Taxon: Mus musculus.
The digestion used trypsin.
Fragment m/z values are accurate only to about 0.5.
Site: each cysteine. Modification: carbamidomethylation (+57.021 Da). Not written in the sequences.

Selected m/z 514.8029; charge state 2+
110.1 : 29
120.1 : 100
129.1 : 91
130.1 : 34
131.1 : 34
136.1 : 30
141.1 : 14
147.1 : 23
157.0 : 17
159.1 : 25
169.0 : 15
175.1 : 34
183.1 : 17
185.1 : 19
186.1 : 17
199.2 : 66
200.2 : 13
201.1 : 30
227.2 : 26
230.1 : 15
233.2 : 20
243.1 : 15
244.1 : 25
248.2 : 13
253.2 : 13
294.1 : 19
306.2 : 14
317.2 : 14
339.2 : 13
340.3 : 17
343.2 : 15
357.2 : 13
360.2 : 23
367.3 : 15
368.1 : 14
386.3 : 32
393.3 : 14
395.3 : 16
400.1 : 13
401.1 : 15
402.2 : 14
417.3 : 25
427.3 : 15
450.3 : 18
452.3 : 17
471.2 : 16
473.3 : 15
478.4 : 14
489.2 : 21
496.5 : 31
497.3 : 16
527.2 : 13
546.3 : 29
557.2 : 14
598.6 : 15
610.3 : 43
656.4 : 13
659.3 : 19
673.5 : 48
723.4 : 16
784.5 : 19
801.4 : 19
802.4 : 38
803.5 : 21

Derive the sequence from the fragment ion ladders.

The neutral mass calculated from the precursor m/z 514.8029 and charge 2+ is 1027.591 Da.

y series from the C-terminal end, starting value H2O + H+ (19.018):
y1 147.1: +128.1 = K/Q
y3 360.2: +213.1 = a gap (could be G + R, or N + V, in either order)
y4 489.2: +129.0 = E
y6 673.5: +184.3 = a gap (could be A + L/I, or P + S, in either order)
y7 802.4: +128.9 = E
Subtract the last y ion from the whole peptide (MH+): 226.2 = a gap (could be E + P, or L/I + L/I, in either order)

b series read N-terminus first; origin at a proton (1.007):
b2 227.2: +226.2 = a gap (could be E + P, or L/I + L/I, in either order)
b4 427.3: +200.1 = a gap (could be A + E, or L/I + S, or T + V, in either order)

The complement of y 673.5 lies 71.2 from b 427.3: A
The complement of y 489.2 lies 113.1 from b 427.3: L/I

These steps get as far as <226.2>EALE<213.1>(K/Q), leaving the gaps open. L stands for leucine or isoleucine, which have the same mass.

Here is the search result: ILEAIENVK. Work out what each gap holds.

226.2: IL, 226.168 by calculation
213.1: NV, 213.111 by calculation
Whole peptide: calculated 1027.591 Da, measured 1027.591.

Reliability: 99%
Annotation: y1-H2O 129.1 | y1 147.1 | a2 199.2 | b2 227.2 | y3-NH3 343.2 | y3 360.2 | b4 427.3 | y4-H2O 471.2 | y4 489.2 | y6 673.5 | y7 802.4 | y7 isotope 803.5